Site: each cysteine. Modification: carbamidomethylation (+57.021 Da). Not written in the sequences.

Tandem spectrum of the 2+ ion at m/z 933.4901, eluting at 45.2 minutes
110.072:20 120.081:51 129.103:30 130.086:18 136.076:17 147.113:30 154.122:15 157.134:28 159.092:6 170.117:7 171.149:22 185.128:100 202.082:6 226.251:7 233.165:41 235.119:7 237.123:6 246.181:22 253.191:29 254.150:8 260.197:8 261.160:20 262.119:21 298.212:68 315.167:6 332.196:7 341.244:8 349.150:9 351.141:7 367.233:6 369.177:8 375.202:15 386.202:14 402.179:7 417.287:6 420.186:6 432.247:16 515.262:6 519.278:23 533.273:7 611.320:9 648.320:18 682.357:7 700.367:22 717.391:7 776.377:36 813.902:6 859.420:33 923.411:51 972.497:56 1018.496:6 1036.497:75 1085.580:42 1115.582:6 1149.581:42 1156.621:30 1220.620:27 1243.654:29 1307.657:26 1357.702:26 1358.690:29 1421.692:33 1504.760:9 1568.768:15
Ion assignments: 120.081 is immonium F; 129.103 is y1-H2O; 130.086 is y1-NH3; 147.113 is y1; 157.134 is a2; 185.128 is b2; 202.082 is int NS; 233.165 is int LF-CO; 246.181 is y2; 261.160 is int LF; 262.119 is int FN; 298.212 is b3; 332.196 is int ALF; 349.150 is int FNS; 375.202 is int LFN; 386.202 is int NSAI; 420.186 is int FNSA; 432.247 is y4; 519.278 is y5; 648.320 is y6; 700.367 is b7-NH3; 717.391 is b7; 776.377 is y7; 859.420 is y8-CH4SO; 923.411 is y8; 972.497 is y9-CH4SO; 1018.496 is y9-H2O; 1036.497 is y9; 1085.580 is y10-CH4SO; 1149.581 is y10; 1156.621 is y11-CH4SO; 1220.620 is y11; 1243.654 is y12-CH4SO; 1307.657 is y12; 1357.702 is y13-CH4SO; 1421.692 is y13; 1504.760 is y14-CH4SO; 1568.768 is y14
Possible peptides: {"LALFNSAILM[Oxidation]QESGEVK": "high"}
Mods: oxidation on M10
Formula: C82H136N20O27S
Calculated mass: 1864.9605 Da
Precursor mass error: +2.8 ppm
Share of listed intensity explained: 81%
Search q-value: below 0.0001
Source protein: Protein O-mannosyl-transferase TMTC3 (Tmtc3, Q8BRH0)
Residues: 637-653
Order not fixed by the main ion series: L1-A2, G14-E15

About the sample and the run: The sample comes from Mus musculus. Protease used: trypsin. Ion dissociation was performed by HCD.